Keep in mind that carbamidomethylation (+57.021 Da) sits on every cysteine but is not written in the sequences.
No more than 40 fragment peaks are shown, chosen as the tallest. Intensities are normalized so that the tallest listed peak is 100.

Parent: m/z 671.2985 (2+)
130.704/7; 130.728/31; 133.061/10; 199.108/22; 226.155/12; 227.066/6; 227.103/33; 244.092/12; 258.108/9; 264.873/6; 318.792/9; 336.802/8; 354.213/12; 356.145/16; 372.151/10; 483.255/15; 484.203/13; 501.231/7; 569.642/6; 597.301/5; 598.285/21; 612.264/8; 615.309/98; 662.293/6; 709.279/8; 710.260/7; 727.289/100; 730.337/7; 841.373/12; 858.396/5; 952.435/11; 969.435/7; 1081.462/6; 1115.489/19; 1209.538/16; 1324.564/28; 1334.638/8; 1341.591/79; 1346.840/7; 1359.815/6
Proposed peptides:
* PEEQQDPKQEN: 99%
Formula: C54H84N16O24; Theoretical neutral mass: 1340.5844 Da; Share of listed intensity explained: 82%; Bonds covered: 7 of 10; From protein: CCR4-NOT transcription complex subunit 10 (CNOT10, Q9H9A5); Taxon: Homo sapiens; Precursor neutral mass: 1340.582 Da; Order not fixed by the main ion series: P1-E2, P7-K8, Q9-E10
Annotated peaks: b6 = 727.289, y5 = 615.309, precursor = 1341.591, b2 = 227.103, a2 = 199.108, y5-NH3 = 598.285, y9 = 1115.489, b3 = 356.145, b10 = 1209.538, internal PKQE = 483.255, b4 = 484.203, y7-NH3 = 841.373, y2-H2O = 244.092, internal PK = 226.155, internal PKQ = 354.213, b8 = 952.435, y3-H2O = 372.151, y1 = 133.061, internal EQ = 258.108, b6-H2O = 709.279, b5 = 612.264, y4-NH3 = 501.231, y8-NH3 = 969.435, y6 = 730.337, b6-NH3 = 710.260, precursor-H2O^2+ = 662.293, y7 = 858.396, y5-H2O = 597.301

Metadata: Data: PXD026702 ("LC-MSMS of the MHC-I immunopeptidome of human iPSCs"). The sample is from Homo sapiens. Sample conditions: strain: Fibro-iPSC; material: cells; treatment: untreated; extract: MHC class I immunoprecipitation (W6/32). Measurement was carried out with no protease digestion. Measured on Q Exactive HF.